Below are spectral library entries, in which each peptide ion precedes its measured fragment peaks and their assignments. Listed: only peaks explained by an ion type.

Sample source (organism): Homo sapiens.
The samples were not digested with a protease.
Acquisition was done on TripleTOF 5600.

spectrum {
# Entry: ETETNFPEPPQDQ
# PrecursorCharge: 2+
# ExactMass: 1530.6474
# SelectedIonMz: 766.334
203.099;54 a2
213.091;100 b2-H2O
216.094;37 internal TN
262.112;108 y2
323.170;123 internal PPQ
438.200;252 internal PPQD
469.211;91 y4-H2O
487.216;178 y4
557.235;65 b5-H2O
558.217;70 b5-NH3
566.249;65 y5-H2O
584.270;1000 y5
664.293;48 internal PEPPQD
704.291;194 b6-H2O
713.308;137 y6
722.299;178 b6
792.372;43 y7-H2O
810.360;241 y7
930.401;52 b8-H2O
948.387;105 b8
957.441;74 y8
1027.446;38 b9-H2O
1270.564;46 b11
}
Conf.: very strong, 99%

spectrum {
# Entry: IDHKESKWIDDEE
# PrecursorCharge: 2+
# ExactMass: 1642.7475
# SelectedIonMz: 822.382
110.071;1000 imm H
229.117;405 b2
259.085;369 y2-H2O
277.104;477 y2
348.168;549 b3-H2O
360.105;546 internal DDE
366.175;627 b3
392.134;329 y3
494.268;517 b4
605.297;360 b5-H2O
623.317;422 b5
684.331;370 b11^2+
708.320;998 y11^2+
748.848;633 b12^2+
806.331;379 y6
813.368;323 precursor-H2O^2+
838.440;523 b7
1006.505;336 b8-H2O
1021.443;344 y8
1024.527;345 b8
1137.615;853 b9
1150.494;498 y9
1278.572;888 y10
1415.593;453 y11
1478.733;384 b12-H2O
}
Conf.: very strong, 99%